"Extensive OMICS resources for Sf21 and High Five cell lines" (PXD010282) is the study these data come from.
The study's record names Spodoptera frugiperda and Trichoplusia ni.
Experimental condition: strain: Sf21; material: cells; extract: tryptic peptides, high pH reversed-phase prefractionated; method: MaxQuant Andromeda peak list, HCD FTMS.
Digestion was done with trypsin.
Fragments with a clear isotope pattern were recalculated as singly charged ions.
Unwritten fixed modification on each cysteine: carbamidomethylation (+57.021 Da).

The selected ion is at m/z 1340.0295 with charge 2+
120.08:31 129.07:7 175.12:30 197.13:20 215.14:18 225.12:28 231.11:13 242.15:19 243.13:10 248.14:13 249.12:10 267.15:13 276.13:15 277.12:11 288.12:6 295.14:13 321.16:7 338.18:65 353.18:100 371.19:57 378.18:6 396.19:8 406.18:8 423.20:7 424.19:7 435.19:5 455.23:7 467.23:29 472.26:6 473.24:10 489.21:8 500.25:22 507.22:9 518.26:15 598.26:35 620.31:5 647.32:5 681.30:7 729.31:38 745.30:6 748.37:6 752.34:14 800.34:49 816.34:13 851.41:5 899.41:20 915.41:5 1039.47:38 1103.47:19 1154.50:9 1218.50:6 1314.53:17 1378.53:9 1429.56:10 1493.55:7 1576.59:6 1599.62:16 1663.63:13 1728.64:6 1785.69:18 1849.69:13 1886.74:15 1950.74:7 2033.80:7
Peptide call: ELQFFTGESM(+15.99)DCDGM(+15.99)VAMMEYR, 0.95
Modifications: oxidation on M10 and oxidation on M15
Cleavages seen: 15 of 21
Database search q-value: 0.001
Neutral mass: 2678.044 Da
Order not fixed by the main ion series: E1-L2, F5-S9, G14-M15
Ions assigned: 353.18 b3-H2O, 338.18 y2, 371.19 b3, 800.34 y6, 1039.47 b9, 729.31 y5, 598.26 y4, 120.08 F immonium, 175.12 y1, 467.23 y3, 225.12 b2-H2O, 500.25 b4-H2O, 899.41 y7, 242.15 internal LQ, 1103.47 y9, 215.14 a2, 1314.53 y11-CH4SO, 518.26 b4, 276.13 internal QF, 1849.69 y16-CH4SO, 248.14 internal QF-CO, 295.14 internal FF, 267.15 internal FF-CO, 1663.63 y14-CH4SO, 231.11 internal FT-H2O, 249.12 internal FT, 1429.56 y12-CH4SO, 243.13 b2, 1378.53 y11, 1154.50 y10-CH4SO, 396.19 internal FFT, 1950.74 b17, 1493.55 y12, 423.20 internal QFF, 321.16 y2-NH3, 1218.50 y10, 1576.59 b13, 748.37 b6-H2O, 378.18 internal FFT-H2O, 647.32 b5-H2O